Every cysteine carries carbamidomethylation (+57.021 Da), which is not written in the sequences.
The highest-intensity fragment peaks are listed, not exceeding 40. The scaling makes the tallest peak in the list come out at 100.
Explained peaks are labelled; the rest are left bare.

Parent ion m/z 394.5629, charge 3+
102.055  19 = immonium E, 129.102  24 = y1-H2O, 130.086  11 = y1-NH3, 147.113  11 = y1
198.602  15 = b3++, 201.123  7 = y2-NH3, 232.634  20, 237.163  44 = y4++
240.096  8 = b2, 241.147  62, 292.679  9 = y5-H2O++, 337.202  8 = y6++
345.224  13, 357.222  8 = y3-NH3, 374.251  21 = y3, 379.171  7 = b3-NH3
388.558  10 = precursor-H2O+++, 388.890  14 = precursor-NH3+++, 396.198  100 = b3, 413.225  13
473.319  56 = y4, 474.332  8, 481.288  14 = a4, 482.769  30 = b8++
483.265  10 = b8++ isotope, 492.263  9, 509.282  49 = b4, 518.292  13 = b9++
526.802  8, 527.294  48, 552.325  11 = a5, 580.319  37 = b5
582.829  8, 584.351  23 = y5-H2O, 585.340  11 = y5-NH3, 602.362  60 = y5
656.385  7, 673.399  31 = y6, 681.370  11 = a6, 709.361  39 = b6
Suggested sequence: [-17.0265]-QQRIAEVRAK (confidence 0.99)
Mods: cyclisation to pyroglutamate on the N-terminus | Monoisotopic mass: 1180.6677 Da | Mass error: -0.7 ppm | Matched intensity: 78% | Backbone bonds with an ion: 8 of 9 | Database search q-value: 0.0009 | Order taken from the database: Q1-Q2

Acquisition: Sample details: run type: standard; material: synthetic tryptic peptide pool. Instrument: Orbitrap Fusion ETD; fragmentation: HCD. The peptides are synthetic standards.